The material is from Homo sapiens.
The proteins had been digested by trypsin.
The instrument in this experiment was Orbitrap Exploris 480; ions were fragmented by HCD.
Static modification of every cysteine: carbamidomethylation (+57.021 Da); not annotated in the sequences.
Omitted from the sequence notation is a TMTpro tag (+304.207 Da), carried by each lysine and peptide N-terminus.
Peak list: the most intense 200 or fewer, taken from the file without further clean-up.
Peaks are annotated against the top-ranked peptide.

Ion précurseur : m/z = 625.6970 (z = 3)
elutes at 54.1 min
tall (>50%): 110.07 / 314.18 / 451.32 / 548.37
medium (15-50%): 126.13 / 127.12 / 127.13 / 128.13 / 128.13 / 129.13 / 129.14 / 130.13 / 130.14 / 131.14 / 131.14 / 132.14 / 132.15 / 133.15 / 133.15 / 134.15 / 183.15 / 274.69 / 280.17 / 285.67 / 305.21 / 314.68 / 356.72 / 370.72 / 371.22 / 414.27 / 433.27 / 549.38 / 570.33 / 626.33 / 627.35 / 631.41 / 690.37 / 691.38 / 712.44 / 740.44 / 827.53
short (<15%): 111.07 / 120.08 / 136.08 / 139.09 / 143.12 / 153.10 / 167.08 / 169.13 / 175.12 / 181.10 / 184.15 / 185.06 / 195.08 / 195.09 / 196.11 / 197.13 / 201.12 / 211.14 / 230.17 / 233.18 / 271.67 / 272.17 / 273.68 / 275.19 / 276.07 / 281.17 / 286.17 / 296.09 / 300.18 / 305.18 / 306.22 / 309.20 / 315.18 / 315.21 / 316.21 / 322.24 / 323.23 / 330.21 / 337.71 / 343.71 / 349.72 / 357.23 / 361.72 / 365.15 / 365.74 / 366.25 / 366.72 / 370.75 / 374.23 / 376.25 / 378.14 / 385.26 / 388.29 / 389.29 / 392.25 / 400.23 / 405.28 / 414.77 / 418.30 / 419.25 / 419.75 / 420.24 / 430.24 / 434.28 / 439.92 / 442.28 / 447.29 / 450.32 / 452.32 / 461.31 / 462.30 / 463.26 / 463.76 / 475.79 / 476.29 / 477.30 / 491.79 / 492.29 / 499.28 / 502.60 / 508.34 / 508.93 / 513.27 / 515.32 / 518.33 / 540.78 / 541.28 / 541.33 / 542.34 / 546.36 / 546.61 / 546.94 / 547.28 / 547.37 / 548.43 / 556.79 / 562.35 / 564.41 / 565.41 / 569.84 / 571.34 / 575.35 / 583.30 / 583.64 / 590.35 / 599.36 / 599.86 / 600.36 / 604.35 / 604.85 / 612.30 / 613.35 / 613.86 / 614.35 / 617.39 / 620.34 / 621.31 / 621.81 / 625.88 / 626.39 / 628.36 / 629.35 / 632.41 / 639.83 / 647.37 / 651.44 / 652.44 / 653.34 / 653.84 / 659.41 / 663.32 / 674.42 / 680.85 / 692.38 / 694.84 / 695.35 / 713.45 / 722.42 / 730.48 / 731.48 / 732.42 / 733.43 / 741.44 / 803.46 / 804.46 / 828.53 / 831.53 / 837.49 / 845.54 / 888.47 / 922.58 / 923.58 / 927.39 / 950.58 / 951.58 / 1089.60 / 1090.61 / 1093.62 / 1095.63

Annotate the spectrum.
y_1+ +K at 451.32; y_2+ +P at 548.37; y_2++ at 274.69; y_5++ +PVT[Phospho] at 463.26; b_1+ +Q at 433.27; b_2+ +H at 570.33; b_2++ at 285.67; b_3+ +G at 627.35; b_3++ at 314.18; b_4+ +I at 740.44; b_4++ at 370.72; b_5+ +P at 837.49; b_5++ at 419.25; b_6+ +I at 950.58; b_6++ at 475.79; y_3-H3PO4+ at 631.41; y_3-H3PO4++ at 316.21; y_4-H3PO4+ at 730.48; y_4-H3PO4++ at 365.74; y_5-H3PO4+ at 827.53; y_5-H3PO4++ at 414.27; b_3-H2O++ at 305.18; b_4-H2O+ at 722.42; b_4-H2O++ at 361.72; a_1+ at 405.28; a_2+ at 542.34; a_3+ at 599.36; a_4+ at 712.44; a_6+ at 922.58; PV-CO internal at 169.13; IP-CO internal at 183.15; HG internal at 195.09; PV internal at 197.13; IP internal at 211.14; PVT[Phospho] internal at 378.14; H immonium at 110.07; intact tag at 305.21; tag reporter at 126.13; tag reporter at 127.12; tag reporter at 127.13; tag reporter at 128.13; tag reporter at 128.13; tag reporter at 129.13; tag reporter at 129.14; tag reporter at 130.13; tag reporter at 130.14; tag reporter at 131.14; tag reporter at 131.14; tag reporter at 132.14; tag reporter at 132.15; tag reporter at 133.15; tag reporter at 133.15; tag reporter at 134.15; H immonium isotope at 111.07; IP-CO internal isotope at 184.15; y_2++ isotope at 275.19; b_2++ isotope at 286.17; intact tag isotope at 306.22; b_3++ isotope at 314.68; b_3++ 2nd isotope at 315.18; y_4-H3PO4++ isotope at 366.25; b_4++ isotope at 371.22; y_5-H3PO4++ isotope at 414.77; b_5++ isotope at 419.75; b_1+ isotope at 434.28; y_1+ isotope at 452.32; y_5++ isotope at 463.76; y_2+ isotope at 549.38; b_2+ isotope at 571.34; a_3+ isotope at 600.36; b_3+ isotope at 628.36; b_3+ 2nd isotope at 629.35; y_3-H3PO4+ isotope at 632.41; a_4+ isotope at 713.45; y_4-H3PO4+ isotope at 731.48; b_4+ isotope at 741.44; y_5-H3PO4+ isotope at 828.53; a_6+ isotope at 923.58; b_6+ isotope at 951.58

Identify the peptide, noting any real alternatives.
* QHGIPIPVT[Phospho]PK	99%

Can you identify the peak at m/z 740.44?
The m/z 740.44 peak is b_4+, meaning the first 4 residues (QHGI), charge 1+.

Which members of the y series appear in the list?
y1, y2 and y5.